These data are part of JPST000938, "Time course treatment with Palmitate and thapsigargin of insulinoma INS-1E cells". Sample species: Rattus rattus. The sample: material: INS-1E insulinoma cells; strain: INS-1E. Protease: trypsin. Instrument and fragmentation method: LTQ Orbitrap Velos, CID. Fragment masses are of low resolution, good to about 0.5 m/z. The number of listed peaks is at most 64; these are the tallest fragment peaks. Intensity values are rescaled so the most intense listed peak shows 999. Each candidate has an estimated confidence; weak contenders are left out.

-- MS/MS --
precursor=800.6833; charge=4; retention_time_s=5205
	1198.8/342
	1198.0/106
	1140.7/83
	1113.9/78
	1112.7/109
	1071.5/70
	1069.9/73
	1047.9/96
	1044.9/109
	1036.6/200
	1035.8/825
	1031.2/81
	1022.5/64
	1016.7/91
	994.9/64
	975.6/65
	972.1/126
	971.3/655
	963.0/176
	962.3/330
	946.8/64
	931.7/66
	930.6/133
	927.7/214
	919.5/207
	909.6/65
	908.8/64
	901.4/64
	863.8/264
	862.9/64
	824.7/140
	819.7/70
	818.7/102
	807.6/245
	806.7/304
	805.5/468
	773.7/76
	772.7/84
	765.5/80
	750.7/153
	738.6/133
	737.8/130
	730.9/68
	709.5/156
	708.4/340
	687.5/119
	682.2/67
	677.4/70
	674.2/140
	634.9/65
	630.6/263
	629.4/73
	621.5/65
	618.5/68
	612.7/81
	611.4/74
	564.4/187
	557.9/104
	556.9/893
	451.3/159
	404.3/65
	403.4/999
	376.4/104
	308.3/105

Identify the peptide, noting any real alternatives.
{"[iTRAQ8plex]-AGPVGDEPLTEEILQSFPPLPPC[Carbamidomethyl]K[iTRAQ8plex]": 0.99}

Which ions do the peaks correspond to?
376.4 = b1+, 403.4 = y4++, 451.3 = y1+, 556.9 = y7++, 629.4 = b4+, 630.6 = y8++, 674.2 = y9++, 708.4 = y3+, 709.5 = y3+ isotope, 750.7 = b12++, 805.5 = y4+, 806.7 = y4+ isotope, 863.8 = b14++, 927.7 = b15++, 930.6 = b7+, 931.7 = b7+ isotope, 962.3 = b16-H2O++, 971.3 = b16++, 1035.8 = b17-H2O++, 1044.9 = b17++, 1112.7 = y7+, 1113.9 = y7+ isotope, 1140.7 = b9+